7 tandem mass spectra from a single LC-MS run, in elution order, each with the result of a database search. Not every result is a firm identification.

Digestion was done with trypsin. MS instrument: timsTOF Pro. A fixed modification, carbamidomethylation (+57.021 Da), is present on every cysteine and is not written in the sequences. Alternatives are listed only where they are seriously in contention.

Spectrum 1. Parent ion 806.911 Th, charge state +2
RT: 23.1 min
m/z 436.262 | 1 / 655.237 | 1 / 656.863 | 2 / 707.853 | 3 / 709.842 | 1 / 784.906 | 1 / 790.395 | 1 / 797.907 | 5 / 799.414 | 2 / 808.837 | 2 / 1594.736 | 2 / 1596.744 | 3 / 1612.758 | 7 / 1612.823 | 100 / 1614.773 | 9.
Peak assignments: 655.237 is b6, 797.907 is precursor-H2O^2, 1612.823 is precursor
Shortlist:
  EGDTHDKITVQLEK - 45%
  something unlisted - 55%

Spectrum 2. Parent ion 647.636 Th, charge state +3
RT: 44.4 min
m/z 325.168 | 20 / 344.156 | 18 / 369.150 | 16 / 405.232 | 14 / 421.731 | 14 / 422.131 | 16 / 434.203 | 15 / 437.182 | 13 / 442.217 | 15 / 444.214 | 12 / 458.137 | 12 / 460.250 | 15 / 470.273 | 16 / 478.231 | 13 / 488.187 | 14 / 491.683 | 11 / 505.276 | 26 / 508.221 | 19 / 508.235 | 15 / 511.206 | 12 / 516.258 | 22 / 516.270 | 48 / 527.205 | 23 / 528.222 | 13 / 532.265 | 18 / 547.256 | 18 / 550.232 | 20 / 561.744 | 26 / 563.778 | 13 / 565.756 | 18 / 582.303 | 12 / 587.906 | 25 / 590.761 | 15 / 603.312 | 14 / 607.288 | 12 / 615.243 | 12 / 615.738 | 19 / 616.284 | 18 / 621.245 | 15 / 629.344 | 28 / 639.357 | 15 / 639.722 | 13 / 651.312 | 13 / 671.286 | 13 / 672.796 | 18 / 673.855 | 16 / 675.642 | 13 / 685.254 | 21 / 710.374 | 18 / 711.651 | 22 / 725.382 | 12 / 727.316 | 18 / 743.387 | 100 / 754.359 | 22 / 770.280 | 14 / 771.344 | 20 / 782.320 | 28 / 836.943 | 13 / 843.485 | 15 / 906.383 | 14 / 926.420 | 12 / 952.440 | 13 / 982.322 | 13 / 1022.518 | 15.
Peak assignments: 516.270 is y4, 629.344 is y5, 743.387 is y6, 421.731 is y7^2, 344.156 is b3, 782.320 is b6, 442.217 is y3-NH3, 458.137 is internal M[+15.9949]M[+15.9949]Y, 770.280 is internal PM[+15.9949]M[+15.9949]YQS
Shortlist:
  VPM[+15.9949]M[+15.9949]YQSTEVNIGHFR - 90%
Explained intensity: 24%

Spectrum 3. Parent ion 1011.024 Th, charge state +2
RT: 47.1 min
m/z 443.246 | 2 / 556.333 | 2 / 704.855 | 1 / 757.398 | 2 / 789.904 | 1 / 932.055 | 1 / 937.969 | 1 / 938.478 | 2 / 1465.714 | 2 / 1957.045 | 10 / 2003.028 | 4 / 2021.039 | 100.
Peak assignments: 757.398 is y7, 704.855 is y13^2, 1465.714 is y14, 789.904 is y15^2, 443.246 is b4, 556.333 is b5, 937.969 is b18^2, 2021.039 is precursor, 938.478 is b18^2 M+1
Shortlist:
  TIEVIGGTELHNAVM[+15.9949]HGVK - 90%
Explained intensity: 88%

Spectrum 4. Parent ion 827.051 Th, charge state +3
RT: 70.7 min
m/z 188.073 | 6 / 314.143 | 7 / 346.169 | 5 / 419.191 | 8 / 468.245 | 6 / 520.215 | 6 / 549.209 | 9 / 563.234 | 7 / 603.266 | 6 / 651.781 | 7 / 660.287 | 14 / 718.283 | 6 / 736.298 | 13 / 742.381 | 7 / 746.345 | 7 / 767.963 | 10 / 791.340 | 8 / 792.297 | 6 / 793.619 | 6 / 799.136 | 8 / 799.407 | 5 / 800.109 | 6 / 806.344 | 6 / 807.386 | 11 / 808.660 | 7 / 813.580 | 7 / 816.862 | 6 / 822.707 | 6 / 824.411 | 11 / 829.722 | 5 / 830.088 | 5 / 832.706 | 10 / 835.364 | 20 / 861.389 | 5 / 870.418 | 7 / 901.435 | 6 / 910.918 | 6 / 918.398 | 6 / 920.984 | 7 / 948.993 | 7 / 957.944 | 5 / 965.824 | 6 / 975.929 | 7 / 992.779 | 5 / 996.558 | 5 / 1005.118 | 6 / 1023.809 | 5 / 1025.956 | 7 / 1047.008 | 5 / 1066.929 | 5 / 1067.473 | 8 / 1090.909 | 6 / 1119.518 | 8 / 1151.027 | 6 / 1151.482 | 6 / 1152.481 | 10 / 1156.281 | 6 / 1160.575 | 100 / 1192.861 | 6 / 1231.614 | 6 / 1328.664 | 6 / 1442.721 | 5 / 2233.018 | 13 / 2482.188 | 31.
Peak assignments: 799.407 is y6, 1160.575 is y9, 1231.614 is y10, 1328.664 is y11, 1442.721 is y12, 2233.018 is y19, 736.298 is b6, 835.364 is b7, 1151.482 is b10, 718.283 is b6-H2O
Shortlist:
  VM[+15.9949]LDCTVMANPAPTYTWDHLK - 90%
Explained intensity: 31%

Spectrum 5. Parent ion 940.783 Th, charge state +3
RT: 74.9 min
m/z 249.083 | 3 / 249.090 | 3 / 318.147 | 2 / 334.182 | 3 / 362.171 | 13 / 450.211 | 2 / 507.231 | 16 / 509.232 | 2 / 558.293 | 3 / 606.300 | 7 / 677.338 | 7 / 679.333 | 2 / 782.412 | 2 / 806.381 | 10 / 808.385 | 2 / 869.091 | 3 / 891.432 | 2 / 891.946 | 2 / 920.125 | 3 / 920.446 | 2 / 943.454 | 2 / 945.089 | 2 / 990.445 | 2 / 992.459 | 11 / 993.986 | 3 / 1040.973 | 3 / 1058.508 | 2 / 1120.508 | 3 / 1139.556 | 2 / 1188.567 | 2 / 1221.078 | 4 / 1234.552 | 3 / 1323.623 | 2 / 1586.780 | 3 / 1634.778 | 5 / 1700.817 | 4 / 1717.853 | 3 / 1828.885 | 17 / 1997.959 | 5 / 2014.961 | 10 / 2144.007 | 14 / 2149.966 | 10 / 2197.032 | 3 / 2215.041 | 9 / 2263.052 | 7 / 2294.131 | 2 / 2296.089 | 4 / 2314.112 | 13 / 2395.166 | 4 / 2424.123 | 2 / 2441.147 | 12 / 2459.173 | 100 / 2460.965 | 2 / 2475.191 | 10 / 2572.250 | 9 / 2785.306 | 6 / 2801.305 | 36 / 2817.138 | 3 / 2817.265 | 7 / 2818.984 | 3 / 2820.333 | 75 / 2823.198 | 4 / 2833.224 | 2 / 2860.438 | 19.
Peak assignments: 450.211 is y3, 507.231 is y4, 606.300 is y5, 677.338 is y6, 806.381 is y7, 992.459 is y8, 1120.508 is y9, 1234.552 is y10, 2149.966 is y18, 2263.052 is y19, 2459.173 is y21, 2572.250 is y22, 249.090 is b2, 362.171 is b3, 558.293 is b5, 1586.780 is b14, 1700.817 is b15, 1828.885 is b16, 2014.961 is b17, 2144.007 is b18, 2215.041 is b19, 2314.112 is b20, 1323.623 is b23^2, 2395.166 is y21-CH4SO, 2441.147 is y21-H2O, 1221.078 is y21-H2O^2, 2197.032 is b19-H2O, 2296.089 is b20-H2O, 334.182 is a3, 2820.333 is precursor
Shortlist:
  M[+15.9949]TLPVIATHYLDNTNQWEAVGM[+15.9949]QR - 99%
Explained intensity: 71%

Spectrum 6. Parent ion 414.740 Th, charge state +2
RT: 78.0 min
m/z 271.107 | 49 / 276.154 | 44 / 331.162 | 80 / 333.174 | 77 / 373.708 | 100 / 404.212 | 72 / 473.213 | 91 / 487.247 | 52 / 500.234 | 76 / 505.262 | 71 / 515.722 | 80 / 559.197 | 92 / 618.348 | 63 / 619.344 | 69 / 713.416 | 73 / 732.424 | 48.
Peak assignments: 276.154 is y2, 333.174 is y3, 404.212 is y4, 505.262 is y5, 618.348 is y6, 487.247 is y5-H2O
Shortlist:
  LPLTAGEK - 90%
Explained intensity: 33%

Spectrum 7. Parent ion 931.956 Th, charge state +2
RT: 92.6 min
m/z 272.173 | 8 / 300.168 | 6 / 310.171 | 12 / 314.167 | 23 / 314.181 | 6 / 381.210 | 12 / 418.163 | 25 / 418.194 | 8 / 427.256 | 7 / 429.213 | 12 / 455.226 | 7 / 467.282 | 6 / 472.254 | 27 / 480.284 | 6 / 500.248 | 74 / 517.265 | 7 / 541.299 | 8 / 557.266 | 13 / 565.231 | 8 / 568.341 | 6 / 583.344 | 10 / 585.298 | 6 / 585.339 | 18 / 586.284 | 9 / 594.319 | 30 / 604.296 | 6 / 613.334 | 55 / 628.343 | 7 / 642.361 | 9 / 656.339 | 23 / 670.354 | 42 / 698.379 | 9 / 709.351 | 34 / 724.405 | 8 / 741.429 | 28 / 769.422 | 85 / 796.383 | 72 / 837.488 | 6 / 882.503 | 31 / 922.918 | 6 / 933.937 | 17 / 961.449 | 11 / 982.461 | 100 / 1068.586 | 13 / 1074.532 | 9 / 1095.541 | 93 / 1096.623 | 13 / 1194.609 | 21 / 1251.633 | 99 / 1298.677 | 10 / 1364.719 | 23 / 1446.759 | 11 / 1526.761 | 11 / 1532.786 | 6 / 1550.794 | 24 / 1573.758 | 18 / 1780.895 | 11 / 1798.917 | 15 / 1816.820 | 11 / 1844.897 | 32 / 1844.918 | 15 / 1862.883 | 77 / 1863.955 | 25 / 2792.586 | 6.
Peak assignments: 656.339 is y5, 769.422 is y6, 1298.677 is y11, 418.163 is b4, 565.231 is b5, 1194.609 is y10-NH3, 1862.883 is precursor
Shortlist:
  TSNDFSQLSNLKSHER - 55%
  something unlisted - 45%